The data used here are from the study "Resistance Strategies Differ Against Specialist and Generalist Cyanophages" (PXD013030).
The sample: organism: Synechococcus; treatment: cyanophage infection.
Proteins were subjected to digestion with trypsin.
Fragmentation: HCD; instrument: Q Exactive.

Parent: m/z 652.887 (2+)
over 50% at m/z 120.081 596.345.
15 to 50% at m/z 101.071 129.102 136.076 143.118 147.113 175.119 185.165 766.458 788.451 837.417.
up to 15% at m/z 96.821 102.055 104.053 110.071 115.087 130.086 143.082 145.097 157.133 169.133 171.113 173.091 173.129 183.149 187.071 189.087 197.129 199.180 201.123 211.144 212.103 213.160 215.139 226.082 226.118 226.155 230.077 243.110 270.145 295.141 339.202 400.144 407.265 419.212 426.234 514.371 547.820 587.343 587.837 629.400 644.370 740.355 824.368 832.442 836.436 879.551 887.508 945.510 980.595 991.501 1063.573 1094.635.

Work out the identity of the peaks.
175.12: y1 +R
514.37: y4 +LIL
629.40: y5 +D
766.46: y6 +H
879.55: y7 +L
980.60: y8 +T
1094.64: y9 +N
547.82: y9(2+)
596.35: y10(2+) +P
211.14: b2 +IP
426.23: b4 +NT
587.34: y10-H2O(2+)
587.84: y10-NH3(2+)
183.15: a2
644.37: precursor-NH3(2+)
110.07: immonium H

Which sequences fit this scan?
{"IPNTLHDLILR": "firm, 99%"}

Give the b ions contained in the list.
b2 and b4.

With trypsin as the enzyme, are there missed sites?
None.